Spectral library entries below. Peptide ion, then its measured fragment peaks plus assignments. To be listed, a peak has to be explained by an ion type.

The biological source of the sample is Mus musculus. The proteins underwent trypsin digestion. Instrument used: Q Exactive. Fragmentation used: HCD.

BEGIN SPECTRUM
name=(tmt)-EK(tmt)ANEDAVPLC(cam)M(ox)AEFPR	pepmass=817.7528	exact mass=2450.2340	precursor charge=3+
(573.3142) 100 b6++
(608.8328) 36 b7++
(1072.5251) 25 y9-CH4SO
(658.3668) 15 b8++
(230.1704) 14 tag ion
(183.1494) 9 internal-PL-CO
(862.3879) 9 y7-CH4SO
(419.2404) 7 y3
(451.2796) 7 b4++
(515.8007) 6 b5++
(255.1452) 6 y2-NH3
(1145.6216) 6 b6
(175.1192) 6 y1
(702.3569) 5 y6-CH4SO
(272.1718) 5 y2
(1216.6576) 5 b7
(619.3199) 5 y5
(211.1444) 5 internal-PL
(371.1746) 4 internal-PLC(cam)
(1315.7244) 4 b8
(975.4730) 3 y8-CH4SO
(1242.6274) 3 y11-CH4SO
(359.2126) 3 b1
(564.8038) 3 b6-NH3++
(564.3097) 3 b6-H2O++
(796.7556) 3 precursor-CH4SO+++ M+1
(358.7396) 3 b2++
(1136.5238) 2 y9
(133.0433) 2 immonium C(cam)
(331.2176) 2 a1
(394.2578) 2 b3++
(926.3846) 2 y7
(796.4186) 2 precursor-CH4SO+++
(158.0923) 1 y1-NH3
(120.0811) 1 immonium F
(649.3615) 1 b8-H2O++
(599.8280) 1 b7-H2O++
(1287.7338) 1 a8
(548.2834) 1 y4
END SPECTRUM
Conf.: almost certain, 99%